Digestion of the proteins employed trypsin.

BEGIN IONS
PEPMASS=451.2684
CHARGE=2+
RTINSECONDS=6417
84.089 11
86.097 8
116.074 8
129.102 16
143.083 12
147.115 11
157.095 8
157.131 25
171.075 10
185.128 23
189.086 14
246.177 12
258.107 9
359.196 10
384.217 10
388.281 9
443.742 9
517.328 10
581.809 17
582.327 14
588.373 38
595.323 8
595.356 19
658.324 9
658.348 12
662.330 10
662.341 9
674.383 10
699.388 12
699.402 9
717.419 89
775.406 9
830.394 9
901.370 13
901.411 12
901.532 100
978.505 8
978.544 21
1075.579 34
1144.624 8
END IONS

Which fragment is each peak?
{"147.115": "y(1)", "517.328": "y(4)", "588.373": "y(5)", "717.419": "y(6)", "185.128": "b(2)", "129.102": "y(1)-H2O", "699.402": "y(6)-H2O", "157.131": "a(2)", "901.532": "p", "86.097": "Imm-L/I"}

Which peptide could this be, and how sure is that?
ALEAELKK, 0.98

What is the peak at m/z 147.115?
mz=147.115; ion=y(1); description=the last residue (K), charge 1+

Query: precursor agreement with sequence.
The m/z should be 451.2713 in theory, so the error is -6.4 ppm.